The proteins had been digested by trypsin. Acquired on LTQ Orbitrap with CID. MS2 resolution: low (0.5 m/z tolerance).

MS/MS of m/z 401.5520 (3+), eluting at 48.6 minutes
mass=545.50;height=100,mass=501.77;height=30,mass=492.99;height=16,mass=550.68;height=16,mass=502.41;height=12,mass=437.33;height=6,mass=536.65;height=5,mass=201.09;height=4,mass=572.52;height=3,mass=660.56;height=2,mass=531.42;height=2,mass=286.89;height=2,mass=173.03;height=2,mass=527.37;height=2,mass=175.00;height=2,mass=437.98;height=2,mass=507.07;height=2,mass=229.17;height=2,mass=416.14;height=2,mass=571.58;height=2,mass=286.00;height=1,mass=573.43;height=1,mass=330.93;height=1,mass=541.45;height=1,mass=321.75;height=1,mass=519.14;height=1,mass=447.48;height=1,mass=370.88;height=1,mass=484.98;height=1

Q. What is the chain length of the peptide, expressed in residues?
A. The peptide is 10 residues long.

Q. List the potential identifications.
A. {"ISENVEEVKR": "almost certain"}

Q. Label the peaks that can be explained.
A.
m/z 201.09: b2
m/z 437.33: y7^2
m/z 492.99: y8-H2O^2
m/z 501.77: y8^2
m/z 531.42: y4
m/z 545.50: y9^2
m/z 660.56: y5

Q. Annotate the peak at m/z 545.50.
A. m/z 545.50 is identified as y9^2, representing the last 9 residues (SENVEEVKR), charge 2+.

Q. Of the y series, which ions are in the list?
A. y4, y5, y7, y8 and y9.